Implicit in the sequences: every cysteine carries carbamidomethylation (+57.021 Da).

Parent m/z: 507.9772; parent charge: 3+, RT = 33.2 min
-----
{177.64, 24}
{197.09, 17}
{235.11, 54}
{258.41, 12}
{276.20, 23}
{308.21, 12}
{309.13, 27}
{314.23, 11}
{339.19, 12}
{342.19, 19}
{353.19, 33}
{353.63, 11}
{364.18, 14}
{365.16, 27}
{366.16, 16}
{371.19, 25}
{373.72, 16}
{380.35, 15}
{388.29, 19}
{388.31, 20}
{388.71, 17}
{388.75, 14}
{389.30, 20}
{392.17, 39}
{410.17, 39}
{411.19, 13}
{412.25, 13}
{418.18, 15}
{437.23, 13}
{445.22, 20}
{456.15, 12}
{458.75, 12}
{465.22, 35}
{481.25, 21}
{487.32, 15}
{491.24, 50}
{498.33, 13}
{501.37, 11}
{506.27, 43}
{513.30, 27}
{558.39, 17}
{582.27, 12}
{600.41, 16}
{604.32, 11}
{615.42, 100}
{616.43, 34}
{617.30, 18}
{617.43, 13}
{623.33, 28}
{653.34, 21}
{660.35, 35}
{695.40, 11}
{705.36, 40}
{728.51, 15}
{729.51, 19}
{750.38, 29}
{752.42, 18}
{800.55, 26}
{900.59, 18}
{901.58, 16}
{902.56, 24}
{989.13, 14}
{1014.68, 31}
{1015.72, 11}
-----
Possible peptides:
  HGNTVLTALGGILKK - almost certain
Bonds covered: 8 of 14 | From protein: Myoglobin (MB, P02190) | Residues: 65-79 | Residues whose order the peaks leave open: H1-N3, V5-L6, T7-A8, L13-K15
Peaks accounted for:
-----
{177.64, 24} ?
{197.09, 17} ?
{235.11, 54} ?
{258.41, 12} ?
{276.20, 23} ?
{308.21, 12} y6 2+
{309.13, 27} b3
{314.23, 11} ?
{339.19, 12} ?
{342.19, 19} ?
{353.19, 33} b7-H2O 2+
{353.63, 11} ?
{364.18, 14} ?
{365.16, 27} ?
{366.16, 16} ?
{371.19, 25} ?
{373.72, 16} ?
{380.35, 15} ?
{388.29, 19} y3
{388.31, 20} ?
{388.71, 17} b8-H2O 2+
{388.75, 14} ?
{389.30, 20} ?
{392.17, 39} b4-H2O
{410.17, 39} b4
{411.19, 13} ?
{412.25, 13} ?
{418.18, 15} ?
{437.23, 13} ?
{445.22, 20} ?
{456.15, 12} ?
{458.75, 12} ?
{465.22, 35} ?
{481.25, 21} ?
{487.32, 15} ?
{491.24, 50} b5-H2O
{498.33, 13} y10-H2O 2+
{501.37, 11} y4
{506.27, 43} ?
{513.30, 27} ?
{558.39, 17} y5
{582.27, 12} ?
{600.41, 16} ?
{604.32, 11} b6-H2O
{615.42, 100} y6
{616.43, 34} ?
{617.30, 18} ?
{617.43, 13} ?
{623.33, 28} ?
{653.34, 21} ?
{660.35, 35} ?
{695.40, 11} ?
{705.36, 40} b7-H2O
{728.51, 15} y7
{729.51, 19} ?
{750.38, 29} ?
{752.42, 18} ?
{800.55, 26} ?
{900.59, 18} y9
{901.58, 16} ?
{902.56, 24} ?
{989.13, 14} ?
{1014.68, 31} ?
{1015.72, 11} ?
-----

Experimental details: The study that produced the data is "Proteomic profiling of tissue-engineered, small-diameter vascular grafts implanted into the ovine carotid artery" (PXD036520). Sample source (organism): Ovis aries. The peptides result from digestion with trypsin. Tandem mass spectra were obtained on timsTOF Pro.